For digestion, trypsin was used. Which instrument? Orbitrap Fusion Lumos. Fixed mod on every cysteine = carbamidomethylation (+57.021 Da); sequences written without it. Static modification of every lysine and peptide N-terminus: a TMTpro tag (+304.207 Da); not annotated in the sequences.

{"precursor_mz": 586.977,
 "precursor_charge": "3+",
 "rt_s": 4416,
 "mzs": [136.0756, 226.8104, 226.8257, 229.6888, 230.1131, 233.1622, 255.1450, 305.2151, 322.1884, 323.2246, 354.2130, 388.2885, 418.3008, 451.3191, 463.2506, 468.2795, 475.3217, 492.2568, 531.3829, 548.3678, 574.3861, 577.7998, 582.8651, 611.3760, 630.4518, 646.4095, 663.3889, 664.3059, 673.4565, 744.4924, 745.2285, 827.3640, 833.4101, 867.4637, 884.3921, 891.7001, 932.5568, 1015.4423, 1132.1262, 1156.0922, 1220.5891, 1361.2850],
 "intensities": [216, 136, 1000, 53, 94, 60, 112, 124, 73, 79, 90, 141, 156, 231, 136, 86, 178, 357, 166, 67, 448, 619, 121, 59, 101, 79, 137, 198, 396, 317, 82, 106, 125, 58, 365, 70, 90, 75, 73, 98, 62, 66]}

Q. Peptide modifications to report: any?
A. None to report.

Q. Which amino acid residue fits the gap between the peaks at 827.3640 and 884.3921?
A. Observed difference: 57.0281. Matching residue: glycine (G). Residue mass: 57.0215.

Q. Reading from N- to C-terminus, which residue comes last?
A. Arginine, written R.

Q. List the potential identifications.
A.
1. LGVVAMGYGDGYPR, probability 99%

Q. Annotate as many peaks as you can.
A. y4 = 492.2568; y6 = 664.3059; y7 = 827.3640; y8 = 884.3921; y9 = 1015.4423; b1 = 418.3008; b2 = 475.3217; b3 = 574.3861; b4 = 673.4565; b5 = 744.4924; b7 = 932.5568; y2-NH3 = 255.1450; imm(Y) = 136.0756; intact tag = 305.2151

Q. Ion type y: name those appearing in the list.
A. y4, y6, y7, y8 and y9.

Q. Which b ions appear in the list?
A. b1, b2, b3, b4, b5 and b7.

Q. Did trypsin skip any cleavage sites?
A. Zero.

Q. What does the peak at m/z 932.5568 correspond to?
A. What appears at m/z 932.5568 is b7, namely the first 7 residues (LGVVAMG), charge 1+.